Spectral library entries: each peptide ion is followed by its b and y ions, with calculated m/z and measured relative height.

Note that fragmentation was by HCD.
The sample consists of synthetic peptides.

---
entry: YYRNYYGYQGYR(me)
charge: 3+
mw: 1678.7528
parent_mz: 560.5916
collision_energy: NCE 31
MZ: [189.135, 269.143, 299.143, 327.134, 350.674, 352.198, 380.674, 409.219, 462.206, 483.235, 490.717, 537.278, 597.278, 677.320, 700.341, 757.363, 758.852, 760.341, 920.426, 923.405, 980.426, 1143.489]
relInt: [1700, 400, 1500, 200, 400, 700, 400, 8900, 100, 500, 300, 8598, 1899, 1800, 2900, 9999, 2400, 5097, 1000, 1700, 6498, 1300]
ann: ["y1", "y4^2+", "b4^2+", "b2", "y5^2+", "y2", "b5^2+", "y3", "b6^2+", "b3", "b7^2+", "y4", "b4", "y10^2+", "y5", "y6", "y11^2+", "b5", "y7", "b6", "b7", "b8"]

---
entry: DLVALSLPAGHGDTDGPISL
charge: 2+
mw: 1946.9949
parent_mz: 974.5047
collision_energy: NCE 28
MZ: [219.134, 229.118, 328.187, 399.224, 429.271, 486.292, 512.308, 599.340, 702.367, 712.424, 760.373, 808.899, 865.441, 874.415, 908.957, 1011.474, 1068.496, 1074.594, 1139.533, 1236.585, 1246.643, 1347.690, 1349.670, 1436.702, 1462.717, 1519.739, 1549.786]
relInt: [1798, 4270, 6967, 9325, 787, 562, 4382, 3259, 337, 899, 449, 674, 337, 337, 562, 337, 899, 337, 337, 9999, 337, 337, 1011, 1686, 337, 449, 337]
ann: ["y2", "b2", "b3", "b4", "y4", "y5", "b5", "b6", "y7", "b7", "b16^2+", "b17^2+", "b18^2+", "y9", "b19^2+", "y10", "y11", "b11", "y12", "y13", "b13", "b14", "y14", "y15", "b15", "b16", "y16"]

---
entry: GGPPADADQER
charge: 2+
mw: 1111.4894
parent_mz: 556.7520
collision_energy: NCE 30
MZ: [175.119, 212.103, 309.156, 380.193, 432.220, 451.204, 499.731, 547.247, 618.284, 733.311, 804.348, 901.401]
relInt: [200, 800, 200, 200, 400, 1400, 9999, 300, 700, 800, 900, 4799]
ann: ["y1", "b3", "b4", "b5", "y3", "y8^2+", "y9^2+", "y4", "y5", "y6", "y7", "y8"]

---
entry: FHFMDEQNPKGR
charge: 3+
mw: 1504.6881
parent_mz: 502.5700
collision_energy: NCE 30
MZ: [175.119, 229.148, 232.140, 285.135, 286.169, 350.198, 360.235, 414.720, 432.203, 457.288, 472.233, 537.753, 571.331, 611.288, 699.390, 828.432, 935.372, 943.459, 1049.415]
relInt: [1700, 1500, 1200, 8900, 400, 400, 600, 1200, 1999, 4399, 2400, 3601, 2400, 9999, 1000, 600, 400, 3100, 400]
ann: ["y1", "y4^2+", "y2", "b2", "y5^2+", "y6^2+", "y3", "y7^2+", "b3", "y4", "y8^2+", "y9^2+", "y5", "y10^2+", "y6", "y7", "b7", "y8", "b8"]

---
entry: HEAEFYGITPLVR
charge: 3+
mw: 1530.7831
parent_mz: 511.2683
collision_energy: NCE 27
MZ: [175.119, 242.666, 267.109, 274.187, 293.190, 338.146, 387.271, 389.164, 417.674, 467.188, 474.217, 484.324, 524.740, 585.372, 614.257, 698.456, 755.477, 777.320, 834.342, 918.541, 947.426, 1048.473]
relInt: [400, 2800, 700, 300, 1899, 200, 600, 500, 800, 1300, 100, 9999, 2099, 6801, 5097, 1000, 3701, 1100, 6801, 200, 1500, 200]
ann: ["y1", "y4^2+", "b2", "y2", "y5^2+", "b3", "y3", "b6^2+", "b7^2+", "b4", "b8^2+", "y4", "b9^2+", "y5", "b5", "y6", "y7", "b6", "b7", "y8", "b8", "b9"]

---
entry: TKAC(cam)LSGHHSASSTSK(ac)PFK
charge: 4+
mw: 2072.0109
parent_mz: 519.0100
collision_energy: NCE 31
MZ: [147.113, 196.121, 230.150, 281.173, 294.181, 301.187, 324.689, 360.507, 375.213, 384.186, 391.234, 413.196, 461.218, 496.740, 540.256, 561.340, 574.302, 575.775, 619.291, 648.372, 662.807, 713.331, 749.419, 756.847, 836.451, 855.414, 923.483, 992.473]
relInt: [3401, 900, 1700, 300, 1400, 300, 500, 400, 200, 400, 9999, 900, 400, 400, 1400, 2800, 300, 1600, 2199, 6801, 1100, 900, 1700, 1000, 500, 800, 400, 300]
ann: ["y1", "y3^2+", "b2", "y4^2+", "y2", "b3", "y5^2+", "b10^3+", "y6^2+", "b11^3+", "y3", "b12^3+", "b4", "b9^2+", "b10^2+", "y4", "b5", "b11^2+", "b12^2+", "y5", "b13^2+", "b14^2+", "y6", "b15^2+", "y7", "b8", "y8", "b9"]

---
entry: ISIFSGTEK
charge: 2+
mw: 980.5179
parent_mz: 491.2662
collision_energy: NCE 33
MZ: [147.113, 201.123, 276.155, 377.203, 391.208, 434.225, 521.257, 668.325, 781.409, 868.441]
relInt: [800, 3401, 900, 1000, 200, 2099, 5898, 9999, 5400, 9301]
ann: ["y1", "b2", "y2", "y3", "y7^2+", "y4", "y5", "y6", "y7", "y8"]

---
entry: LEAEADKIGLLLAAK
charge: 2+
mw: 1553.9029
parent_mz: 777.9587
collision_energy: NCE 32
MZ: [147.113, 218.150, 243.134, 289.187, 314.171, 402.271, 443.214, 463.823, 514.251, 515.355, 520.785, 556.856, 577.327, 621.377, 628.439, 629.278, 633.869, 656.895, 669.387, 685.461, 721.417, 757.373, 798.545, 870.457, 926.640, 927.478, 1040.562, 1041.667, 1112.704, 1153.646, 1241.746, 1266.730, 1312.783, 1337.767, 1408.805, 1441.826]
relInt: [4299, 5400, 9999, 5600, 4299, 2800, 1999, 400, 900, 1899, 400, 1000, 900, 1600, 700, 1400, 500, 8998, 200, 6000, 3701, 1200, 3899, 1999, 2500, 700, 2199, 3401, 3798, 2099, 1400, 800, 2600, 600, 300, 200]
ann: ["y1", "y2", "b2", "y3", "b3", "y4", "b4", "y9^2+", "b5", "y5", "b10^2+", "y11^2+", "b11^2+", "y12^2+", "y6", "b6", "b12^2+", "y13^2+", "b13^2+", "y7", "y14^2+", "b7", "y8", "b8", "y9", "b9", "b10", "y10", "y11", "b11", "y12", "b12", "y13", "b13", "b14", "y14"]

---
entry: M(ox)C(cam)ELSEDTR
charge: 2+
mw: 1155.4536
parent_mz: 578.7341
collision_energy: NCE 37
MZ: [175.119, 276.167, 308.073, 391.194, 437.116, 520.236, 607.268, 720.352, 849.395, 1009.425]
relInt: [900, 9999, 2400, 800, 1899, 900, 4399, 4099, 2800, 1200]
ann: ["y1", "y2", "b2", "y3", "b3", "y4", "y5", "y6", "y7", "y8"]

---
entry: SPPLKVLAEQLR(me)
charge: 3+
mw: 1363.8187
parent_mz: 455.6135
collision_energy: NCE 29
MZ: [185.092, 189.135, 282.145, 302.219, 430.277, 485.806, 542.348, 559.320, 590.874, 630.357, 639.401, 743.441, 842.509, 970.604, 1083.688]
relInt: [3200, 1200, 200, 700, 1700, 3601, 1000, 2700, 9999, 5400, 900, 5698, 4899, 1999, 300]
ann: ["b2", "y1", "b3", "y2", "y3", "y8^2+", "y9^2+", "y4", "y10^2+", "y5", "y11^2+", "y6", "y7", "y8", "y9"]

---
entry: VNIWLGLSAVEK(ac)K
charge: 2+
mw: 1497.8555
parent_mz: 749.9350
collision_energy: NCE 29
MZ: [147.113, 214.119, 317.218, 327.203, 446.261, 513.282, 545.329, 616.366, 626.366, 683.388, 703.398, 816.483, 873.504, 986.588, 1172.667, 1285.751]
relInt: [200, 6498, 1700, 3100, 1500, 1899, 1000, 1200, 1100, 300, 2900, 1200, 9999, 5400, 4899, 700]
ann: ["y1", "b2", "y2", "b3", "y3", "b4", "y4", "y5", "b5", "b6", "y6", "y7", "y8", "y9", "y10", "y11"]

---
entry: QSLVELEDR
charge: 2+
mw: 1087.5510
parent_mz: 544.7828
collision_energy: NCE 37
MZ: [175.119, 216.098, 290.146, 329.182, 419.188, 532.273, 661.315, 760.384, 873.468, 960.500]
relInt: [5497, 1400, 2900, 1300, 1899, 5898, 9999, 7201, 4499, 2199]
ann: ["y1", "b2", "y2", "b3", "y3", "y4", "y5", "y6", "y7", "y8"]